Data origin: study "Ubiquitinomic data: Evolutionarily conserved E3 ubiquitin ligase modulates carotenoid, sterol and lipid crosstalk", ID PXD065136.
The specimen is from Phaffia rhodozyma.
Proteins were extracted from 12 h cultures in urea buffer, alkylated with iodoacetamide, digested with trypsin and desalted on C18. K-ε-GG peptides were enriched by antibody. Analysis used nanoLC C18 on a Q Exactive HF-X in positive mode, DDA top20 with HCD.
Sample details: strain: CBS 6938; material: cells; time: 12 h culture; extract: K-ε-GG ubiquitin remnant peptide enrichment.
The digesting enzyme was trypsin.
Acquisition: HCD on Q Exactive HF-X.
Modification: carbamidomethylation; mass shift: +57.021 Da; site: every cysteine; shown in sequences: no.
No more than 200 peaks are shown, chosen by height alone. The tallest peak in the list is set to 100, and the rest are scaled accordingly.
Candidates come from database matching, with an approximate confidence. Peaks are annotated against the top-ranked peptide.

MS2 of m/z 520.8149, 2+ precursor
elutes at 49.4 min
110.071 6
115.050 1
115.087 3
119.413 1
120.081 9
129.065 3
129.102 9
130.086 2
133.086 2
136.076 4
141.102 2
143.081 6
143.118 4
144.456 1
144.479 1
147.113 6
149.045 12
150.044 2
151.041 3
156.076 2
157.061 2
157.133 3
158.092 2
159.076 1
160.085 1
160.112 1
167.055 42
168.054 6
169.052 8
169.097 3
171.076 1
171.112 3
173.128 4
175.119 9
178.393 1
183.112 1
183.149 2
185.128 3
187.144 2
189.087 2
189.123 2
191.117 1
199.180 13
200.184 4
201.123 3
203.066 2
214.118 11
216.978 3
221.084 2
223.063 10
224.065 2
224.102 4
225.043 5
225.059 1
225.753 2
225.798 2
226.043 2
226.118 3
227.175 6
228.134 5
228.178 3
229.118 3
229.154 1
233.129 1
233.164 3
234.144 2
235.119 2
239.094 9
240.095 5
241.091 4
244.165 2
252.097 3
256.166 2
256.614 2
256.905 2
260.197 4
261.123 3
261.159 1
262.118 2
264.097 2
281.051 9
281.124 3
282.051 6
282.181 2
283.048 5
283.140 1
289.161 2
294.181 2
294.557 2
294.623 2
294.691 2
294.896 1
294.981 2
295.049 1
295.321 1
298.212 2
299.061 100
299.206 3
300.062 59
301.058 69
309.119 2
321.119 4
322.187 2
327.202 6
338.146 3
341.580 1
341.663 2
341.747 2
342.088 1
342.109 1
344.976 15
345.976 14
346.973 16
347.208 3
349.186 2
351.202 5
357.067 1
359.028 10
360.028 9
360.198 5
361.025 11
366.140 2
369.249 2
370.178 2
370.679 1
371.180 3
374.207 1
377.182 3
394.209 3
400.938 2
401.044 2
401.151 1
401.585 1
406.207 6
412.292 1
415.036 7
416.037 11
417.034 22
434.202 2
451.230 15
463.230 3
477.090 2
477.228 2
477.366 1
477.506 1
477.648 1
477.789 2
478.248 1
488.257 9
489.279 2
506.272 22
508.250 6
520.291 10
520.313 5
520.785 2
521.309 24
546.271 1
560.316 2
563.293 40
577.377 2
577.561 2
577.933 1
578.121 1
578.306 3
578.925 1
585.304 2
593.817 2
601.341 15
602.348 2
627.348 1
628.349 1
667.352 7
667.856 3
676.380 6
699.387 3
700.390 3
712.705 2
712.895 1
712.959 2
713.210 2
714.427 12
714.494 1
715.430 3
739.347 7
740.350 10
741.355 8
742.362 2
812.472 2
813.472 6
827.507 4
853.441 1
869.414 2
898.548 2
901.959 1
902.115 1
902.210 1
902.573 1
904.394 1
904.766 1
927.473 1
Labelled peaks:
m/z 175.119: y1+
m/z 360.198: y4+
m/z 488.257: y5+
m/z 601.341: y6+
m/z 714.427: y7+
m/z 827.507: y8+
m/z 898.548: y9+
m/z 143.081: b2+
m/z 214.118: b3+
m/z 327.202: b4+
m/z 158.092: y1-NH3+
m/z 115.087: a2+
m/z 299.206: a4+
m/z 602.348: y6+ M+1
m/z 715.430: y7+ M+1
Likeliest peptide: AAALLLQGGAR (confidence 90%)
Elemental formula: C45H81N15O13; Calculated mass: 1039.6138 Da; Error: +1.4 ppm; Share of listed intensity explained: 9%; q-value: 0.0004; Protein's organism: Phaffia rhodozyma; Observed mass: 1039.615 Da